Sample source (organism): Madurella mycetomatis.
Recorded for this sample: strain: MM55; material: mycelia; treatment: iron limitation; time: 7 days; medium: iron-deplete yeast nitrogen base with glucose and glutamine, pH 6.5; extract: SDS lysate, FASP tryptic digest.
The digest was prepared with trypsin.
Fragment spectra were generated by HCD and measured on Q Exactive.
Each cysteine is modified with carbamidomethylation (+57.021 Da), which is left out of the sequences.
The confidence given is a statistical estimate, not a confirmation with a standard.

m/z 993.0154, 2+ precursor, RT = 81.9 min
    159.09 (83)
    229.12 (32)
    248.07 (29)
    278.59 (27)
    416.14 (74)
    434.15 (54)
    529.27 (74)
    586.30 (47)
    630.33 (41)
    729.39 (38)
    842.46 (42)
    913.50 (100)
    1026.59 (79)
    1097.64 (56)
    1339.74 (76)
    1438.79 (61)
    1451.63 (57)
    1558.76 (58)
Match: CSWLVNQALAIVTPEQR
P(correct): 99%
Theoretical neutral mass: 1984.0200 Da | Cleavages seen: 11 of 16 | Species: Madurella mycetomatis
Peak identities:
    159.09 (83) immonium W
    229.12 (32) ?
    248.07 (29) b2
    278.59 (27) ?
    416.14 (74) b3-H2O
    434.15 (54) b3
    529.27 (74) y4
    586.30 (47) ?
    630.33 (41) y5
    729.39 (38) y6
    842.46 (42) y7
    913.50 (100) y8
    1026.59 (79) y9
    1097.64 (56) y10
    1339.74 (76) y12
    1438.79 (61) y13
    1451.63 (57) ?
    1558.76 (58) ?